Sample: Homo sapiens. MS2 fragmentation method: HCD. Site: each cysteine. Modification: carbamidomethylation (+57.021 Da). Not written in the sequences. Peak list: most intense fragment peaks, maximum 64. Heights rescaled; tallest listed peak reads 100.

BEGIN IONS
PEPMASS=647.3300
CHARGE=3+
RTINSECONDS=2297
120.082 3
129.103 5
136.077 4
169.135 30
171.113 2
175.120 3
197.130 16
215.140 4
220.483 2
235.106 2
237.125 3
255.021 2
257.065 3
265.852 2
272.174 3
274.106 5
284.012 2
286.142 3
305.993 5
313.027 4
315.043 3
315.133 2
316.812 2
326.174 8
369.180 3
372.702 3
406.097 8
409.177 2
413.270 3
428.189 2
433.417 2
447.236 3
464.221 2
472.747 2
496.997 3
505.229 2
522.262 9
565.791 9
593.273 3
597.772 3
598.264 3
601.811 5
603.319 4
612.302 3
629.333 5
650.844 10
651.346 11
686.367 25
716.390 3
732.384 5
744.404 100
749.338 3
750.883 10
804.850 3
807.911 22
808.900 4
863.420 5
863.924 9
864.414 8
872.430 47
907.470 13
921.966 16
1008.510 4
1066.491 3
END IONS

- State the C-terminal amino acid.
  Arginine, symbol R.

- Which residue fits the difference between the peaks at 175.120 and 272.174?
  Subtraction gives 97.054, which matches the residue mass of proline (P) (97.053).

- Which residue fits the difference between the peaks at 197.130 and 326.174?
  The observed gap, 129.044, agrees with the residue mass of glutamate (E), 129.043.

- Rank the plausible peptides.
  PVENEAVAPEFTNRNPR
ID confidence: 99%
Close rivals: none

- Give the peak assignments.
  y1+ +R	175.12
y2+ +P	272.17
y9++	565.79
y11++ +VA	650.84
y12++ +A	686.37
y13++ +E	750.88
y14++ +N	807.91
y15++ +E	872.43
y16++ +V	921.97
b2+ +PV	197.13
b3+ +E	326.17
b9+	907.47
y15-H2O++	863.42
y15-NH3++	863.92
a2+	169.14
int(AV)	171.11
int(NEA)	315.13
imm F	120.08
y11++ 13C	651.35

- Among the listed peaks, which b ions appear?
  b2, b3 and b9.

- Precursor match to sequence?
  Error in ppm: +6.9 (calculated m/z 647.3255).

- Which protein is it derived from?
  Large ribosomal subunit protein uL18m (MRPL18, Q9H0U6), residues 38 to 54.